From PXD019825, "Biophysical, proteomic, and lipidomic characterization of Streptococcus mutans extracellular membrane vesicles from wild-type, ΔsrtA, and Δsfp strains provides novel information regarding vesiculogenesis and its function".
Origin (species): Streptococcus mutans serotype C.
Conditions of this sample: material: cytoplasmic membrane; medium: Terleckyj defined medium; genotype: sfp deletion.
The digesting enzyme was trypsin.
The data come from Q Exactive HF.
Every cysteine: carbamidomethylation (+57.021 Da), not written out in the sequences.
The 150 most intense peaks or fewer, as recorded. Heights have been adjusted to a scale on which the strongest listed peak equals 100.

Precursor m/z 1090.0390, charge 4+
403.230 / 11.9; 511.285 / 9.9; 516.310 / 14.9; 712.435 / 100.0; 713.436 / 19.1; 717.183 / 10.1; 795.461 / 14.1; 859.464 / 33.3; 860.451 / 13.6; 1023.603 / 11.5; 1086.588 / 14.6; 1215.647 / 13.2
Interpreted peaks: 403.230: y3, 516.310: y4, 712.435: y6, 713.436: y6 isotope, 859.464: y7, 1086.588: y9, 1215.647: y10
Peptide: GTAASIVYGAFEQIKEATGNDALEVFEQAMENIM[+15.9949]PVLEVR (weak, 60%)